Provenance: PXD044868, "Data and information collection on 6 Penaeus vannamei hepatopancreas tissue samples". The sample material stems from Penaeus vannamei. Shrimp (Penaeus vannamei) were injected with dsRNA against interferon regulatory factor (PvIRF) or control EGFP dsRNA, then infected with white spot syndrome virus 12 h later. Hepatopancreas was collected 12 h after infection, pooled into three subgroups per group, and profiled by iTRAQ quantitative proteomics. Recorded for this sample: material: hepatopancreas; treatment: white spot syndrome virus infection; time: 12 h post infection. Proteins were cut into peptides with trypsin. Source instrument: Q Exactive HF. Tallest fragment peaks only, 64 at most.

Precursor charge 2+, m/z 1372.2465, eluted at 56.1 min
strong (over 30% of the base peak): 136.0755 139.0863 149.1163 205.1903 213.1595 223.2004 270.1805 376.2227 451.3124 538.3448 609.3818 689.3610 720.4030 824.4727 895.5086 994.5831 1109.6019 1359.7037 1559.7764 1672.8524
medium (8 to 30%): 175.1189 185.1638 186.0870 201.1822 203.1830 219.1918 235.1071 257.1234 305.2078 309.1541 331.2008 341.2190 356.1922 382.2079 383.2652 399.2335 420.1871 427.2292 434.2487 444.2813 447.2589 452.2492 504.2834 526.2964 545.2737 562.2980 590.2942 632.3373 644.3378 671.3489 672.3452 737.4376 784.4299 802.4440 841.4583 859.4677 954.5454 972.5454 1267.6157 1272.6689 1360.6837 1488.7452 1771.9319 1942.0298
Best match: VLYAGQGIGLVIAESYDVASQASK(itraq8) [very strong]
Modifications: an iTRAQ 8-plex tag on K24 | Chemical formula: C116[13C]7H199N30[15N]O39 | Mass error: +1.4 ppm | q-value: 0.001 | From protein: Xanthine dehydrogenase (C7M84_013571, A0A3R7NW33) | Organism: Penaeus vannamei | Precursor neutral mass: 2742.478 Da | Stretches of unproven order: V1-L2
Labelled peaks: 136.08: immonium Y, 185.16: a2, 186.09: int(GQ), 213.16: b2, 235.11: int(YA), 257.12: int(AGQ), 270.18: int(GLV), 341.22: int(GIGL), 356.19: int(GQGI), 376.22: b3, 383.27: int(IGLV), 420.19: int(YAGQ), 447.26: b4, 451.31: y1, 504.28: b5, 538.34: y2, 609.38: y3, 632.34: b6, 671.35: b7-H2O, 672.35: b7-NH3, 689.36: b7, 737.44: y4, 784.43: b8-H2O, 802.44: b8, 824.47: y5, 841.46: b9-H2O, 859.47: b9, 895.51: y6, 954.55: b10-H2O, 972.55: b10, 994.58: y7, 1109.60: y8, 1272.67: y9, 1359.70: y10, 1488.75: y11, 1559.78: y12, 1672.85: y13, 1771.93: y14, 1942.03: y16